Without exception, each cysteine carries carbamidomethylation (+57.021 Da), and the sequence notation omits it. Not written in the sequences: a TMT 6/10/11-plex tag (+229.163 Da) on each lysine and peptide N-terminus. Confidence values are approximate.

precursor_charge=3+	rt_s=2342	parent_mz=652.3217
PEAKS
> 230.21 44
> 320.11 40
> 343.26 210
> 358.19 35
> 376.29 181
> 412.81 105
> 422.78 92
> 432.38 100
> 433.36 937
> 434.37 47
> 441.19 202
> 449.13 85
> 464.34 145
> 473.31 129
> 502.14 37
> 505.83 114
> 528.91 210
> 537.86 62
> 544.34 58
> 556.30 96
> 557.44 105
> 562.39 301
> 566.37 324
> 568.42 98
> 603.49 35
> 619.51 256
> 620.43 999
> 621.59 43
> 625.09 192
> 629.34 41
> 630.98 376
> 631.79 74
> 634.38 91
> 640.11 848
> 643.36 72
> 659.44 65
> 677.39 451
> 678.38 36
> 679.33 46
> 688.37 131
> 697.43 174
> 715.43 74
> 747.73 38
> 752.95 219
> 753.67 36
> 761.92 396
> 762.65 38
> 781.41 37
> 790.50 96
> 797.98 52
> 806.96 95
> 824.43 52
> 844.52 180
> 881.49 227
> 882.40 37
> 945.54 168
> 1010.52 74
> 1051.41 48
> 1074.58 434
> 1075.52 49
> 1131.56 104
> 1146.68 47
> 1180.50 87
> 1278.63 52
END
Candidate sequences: {"LPQM(ox)ETEGM(ox)DEGK": "almost certain, 99%"}
Mods: oxidation on M4 and oxidation on M9
Formula: C75[13C]8H137N17[15N]2O30S2
Precursor mass error: +0.2 ppm
Matched intensity: 77%
Bond coverage: 11 of 12
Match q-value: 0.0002
Taxon: Homo sapiens
Observed mass: 1953.943 Da
Stretches of unproven order: P2-Q3
Marked peaks:
376.29,y(1)
433.36,y(2)
562.39,y(3)
677.39,y(4)
824.43,y(5)
412.81,y(5) 2+
881.49,y(6)
441.19,y(6) 2+
1010.52,y(7)
505.83,y(7) 2+
556.30,y(8) 2+
806.96,y(12) 2+
343.26,b(1)
568.42,b(3)
715.43,b(4)
844.52,b(5)
422.78,b(5) 2+
945.54,b(6)
473.31,b(6) 2+
1074.58,b(7)
537.86,b(7) 2+
1131.56,b(8)
566.37,b(8) 2+
1278.63,b(9)
640.11,b(9) 2+
761.92,b(11) 2+
790.50,b(12) 2+
544.34,y(3)-H2O
659.44,y(4)-H2O
432.38,y(6)-H2O 2+
797.98,y(12)-H2O 2+
464.34,b(6)-H2O 2+
528.91,b(7)-H2O 2+
557.44,b(8)-H2O 2+
630.98,b(9)-H2O 2+
688.37,b(10)-H2O 2+
752.95,b(11)-H2O 2+
781.41,b(12)-H2O 2+
697.43,b(4)-H2O or b(10) 2+
434.37,y(2) isotope
678.38,y(4) isotope
882.40,y(6) isotope
1075.52,b(7) isotope

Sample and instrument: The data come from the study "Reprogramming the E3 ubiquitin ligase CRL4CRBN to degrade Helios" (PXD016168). Origin (species): Homo sapiens. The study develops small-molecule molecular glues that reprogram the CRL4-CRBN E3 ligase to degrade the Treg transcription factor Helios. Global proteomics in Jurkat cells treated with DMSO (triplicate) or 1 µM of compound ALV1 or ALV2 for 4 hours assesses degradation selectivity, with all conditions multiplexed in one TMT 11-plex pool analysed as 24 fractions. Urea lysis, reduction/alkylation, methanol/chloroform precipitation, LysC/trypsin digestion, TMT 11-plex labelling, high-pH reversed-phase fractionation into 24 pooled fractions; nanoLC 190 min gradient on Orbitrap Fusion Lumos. Sample conditions: run type: fraction series; strain: Jurkat; material: cells; health: T-cell acute lymphoblastic leukemia cell line; time: 4 hours; tmt channels: vehicle (DMSO) x3, ALV1 1 µM, ALV2 1 µM; fraction: 15. Protein cleavage by trypsin. Fragmentation was carried out by CID, with Orbitrap Fusion Lumos as the instrument. Low-resolution MS/MS; allow 0.5 m/z on fragment masses.